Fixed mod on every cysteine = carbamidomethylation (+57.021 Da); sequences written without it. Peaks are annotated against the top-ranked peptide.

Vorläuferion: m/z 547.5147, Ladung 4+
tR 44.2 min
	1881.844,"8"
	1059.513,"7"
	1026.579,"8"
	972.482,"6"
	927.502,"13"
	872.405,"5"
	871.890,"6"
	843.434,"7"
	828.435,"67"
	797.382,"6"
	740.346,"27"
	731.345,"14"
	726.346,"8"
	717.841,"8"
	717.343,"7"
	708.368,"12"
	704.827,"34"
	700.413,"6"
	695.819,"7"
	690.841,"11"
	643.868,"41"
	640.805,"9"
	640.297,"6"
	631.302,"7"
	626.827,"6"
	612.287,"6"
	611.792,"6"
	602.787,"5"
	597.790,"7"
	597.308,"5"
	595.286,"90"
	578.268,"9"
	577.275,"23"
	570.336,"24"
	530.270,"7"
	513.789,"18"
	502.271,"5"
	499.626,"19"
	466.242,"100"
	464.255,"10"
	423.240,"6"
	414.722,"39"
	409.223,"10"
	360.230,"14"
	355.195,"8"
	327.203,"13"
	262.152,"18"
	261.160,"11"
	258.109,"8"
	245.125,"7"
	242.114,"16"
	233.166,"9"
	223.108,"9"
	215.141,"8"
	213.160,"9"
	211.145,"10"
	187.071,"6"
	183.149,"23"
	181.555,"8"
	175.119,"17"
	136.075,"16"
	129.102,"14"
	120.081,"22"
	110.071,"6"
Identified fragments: y4 466.242 | y5 595.286 | b12++ 704.827 | b13++ 740.346 | y5-H2O 577.275 | imm(F) 120.081 | y2 262.152 | y1 175.119 | imm(Y) 136.075 | b13-H2O++ 731.345 | y6 708.368 | y3 409.223 | y5-NH3 578.268 | internal GEA 258.109 | internal TL 215.141 | b11-H2O++ 631.302 | b7 843.434 | b9 1059.513 | b12-H2O++ 695.819 | y2-NH3 245.125 | b11++ 640.297 | b8 972.482 | internal GE 187.071 | b10++ 611.792 | b4 423.240 | imm(H) 110.071 | b10-H2O++ 602.787
Top candidate: ATLHKYEESYGEALEGFSR (0.99)
PTMs: none
Elemental formula: C97H143N25O33
Error: +0.8 ppm
Intensity explained: 50%
Source protein: Tetratricopeptide repeat protein 5 (TTC5, Q8N0Z6)
Protein positions: 231-249
Protein's organism: Homo sapiens
Neutral mass: 2186.030 Da

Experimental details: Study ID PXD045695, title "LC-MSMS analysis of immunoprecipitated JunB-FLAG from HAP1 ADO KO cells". Species of origin: Homo sapiens. Conditions of this sample: strain: HAP1; material: cells; genotype: ADO knockout, transfected with JUNB-FLAG plasmid; health: chronic myelogenous leukemia derived cell line; treatment: non-targeting control siRNA; dose: 25 nM siRNA; medium: IMDM; extract: JUNB-FLAG immunoprecipitation (Flag-Trap), Arg-C digest. The peptide ions were fragmented by HCD; the mass spectrometer was Orbitrap Eclipse.